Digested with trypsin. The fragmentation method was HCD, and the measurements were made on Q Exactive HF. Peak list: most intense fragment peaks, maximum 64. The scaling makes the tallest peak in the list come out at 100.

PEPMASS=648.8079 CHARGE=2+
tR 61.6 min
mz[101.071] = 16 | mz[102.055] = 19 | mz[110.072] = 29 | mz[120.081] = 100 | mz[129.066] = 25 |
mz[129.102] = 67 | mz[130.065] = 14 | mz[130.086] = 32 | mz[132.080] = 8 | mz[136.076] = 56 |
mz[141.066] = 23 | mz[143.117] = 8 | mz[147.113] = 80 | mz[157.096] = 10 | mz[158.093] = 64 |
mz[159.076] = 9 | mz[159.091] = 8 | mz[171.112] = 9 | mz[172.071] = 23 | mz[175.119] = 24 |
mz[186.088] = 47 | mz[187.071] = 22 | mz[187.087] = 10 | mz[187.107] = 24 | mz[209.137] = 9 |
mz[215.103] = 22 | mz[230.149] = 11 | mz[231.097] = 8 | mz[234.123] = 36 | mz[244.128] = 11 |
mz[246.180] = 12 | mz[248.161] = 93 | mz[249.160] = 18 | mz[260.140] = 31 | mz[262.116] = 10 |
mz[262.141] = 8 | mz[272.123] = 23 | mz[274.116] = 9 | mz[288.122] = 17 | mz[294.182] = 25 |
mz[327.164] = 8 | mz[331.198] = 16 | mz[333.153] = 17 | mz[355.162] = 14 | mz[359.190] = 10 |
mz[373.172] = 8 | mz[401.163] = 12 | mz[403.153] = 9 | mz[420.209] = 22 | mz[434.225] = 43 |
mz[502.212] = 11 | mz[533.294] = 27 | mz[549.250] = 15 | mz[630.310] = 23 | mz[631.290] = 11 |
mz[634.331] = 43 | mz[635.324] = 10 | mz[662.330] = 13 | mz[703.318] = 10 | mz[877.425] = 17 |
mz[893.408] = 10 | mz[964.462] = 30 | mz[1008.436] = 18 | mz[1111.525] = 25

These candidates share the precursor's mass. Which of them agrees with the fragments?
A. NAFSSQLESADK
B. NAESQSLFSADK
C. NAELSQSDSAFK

The answer is NAFSSQLESADK, option A. Matched b and y fragment ions: 10 for A, 5 for B and 4 for C.

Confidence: 0.99
Identified fragments:
imm F	120.081
y1	147.113
y1-H2O	129.102
a2	158.093
b2	186.088
y1-NH3	130.086
y9	964.462
y10	1111.525
y4	420.209
imm E	102.055
b3	333.153
y8	877.425
imm Q	101.071
y5	549.250
y6	662.330
y2-H2O	244.128
y2	262.141